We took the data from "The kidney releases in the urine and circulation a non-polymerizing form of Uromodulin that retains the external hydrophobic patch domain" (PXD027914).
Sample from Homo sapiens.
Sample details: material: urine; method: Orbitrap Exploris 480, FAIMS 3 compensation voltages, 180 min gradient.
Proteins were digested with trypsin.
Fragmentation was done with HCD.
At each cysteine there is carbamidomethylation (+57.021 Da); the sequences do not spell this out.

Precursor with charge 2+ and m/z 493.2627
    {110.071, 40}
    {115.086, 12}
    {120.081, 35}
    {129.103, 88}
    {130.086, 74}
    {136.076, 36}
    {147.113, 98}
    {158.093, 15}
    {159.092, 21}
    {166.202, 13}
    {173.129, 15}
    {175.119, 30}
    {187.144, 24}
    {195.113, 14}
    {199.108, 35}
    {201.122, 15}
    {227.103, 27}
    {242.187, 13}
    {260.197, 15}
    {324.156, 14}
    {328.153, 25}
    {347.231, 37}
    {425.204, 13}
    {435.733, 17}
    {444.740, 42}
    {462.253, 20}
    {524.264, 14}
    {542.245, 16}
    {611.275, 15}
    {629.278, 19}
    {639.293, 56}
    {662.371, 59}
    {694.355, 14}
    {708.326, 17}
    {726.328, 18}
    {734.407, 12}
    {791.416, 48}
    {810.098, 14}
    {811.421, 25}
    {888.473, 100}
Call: PPETVDSLK (0.99)
Formula: C43H72N10O16
Explained intensity: 75%
Bonds covered: 8 of 8
Source protein: Apolipoprotein D (APOD, P05090)
Protein positions: 156-164
Protein's organism: Homo sapiens
Neutral mass: 984.511 Da
Peptide ends: one end was not made by the enzyme
Ions assigned: 129.103 is y1-H2O+, 130.086 is y1-NH3+, 147.113 is y1+, 173.129 is int TV-CO, 195.113 is b2+, 199.108 is int PE-CO, 201.122 is int TV, 227.103 is int PE, 242.187 is y2-H2O+, 260.197 is y2+, 324.156 is b3+, 328.153 is int PET, 347.231 is y3+, 425.204 is b4+, 435.733 is y8-H2O++, 444.740 is y8++, 462.253 is y4+, 524.264 is b5+, 542.245 is int PETVD, 629.278 is int PETVDS, 639.293 is b6+, 662.371 is y6+, 708.326 is b7-H2O+, 726.328 is b7+, 791.416 is y7+, 888.473 is y8+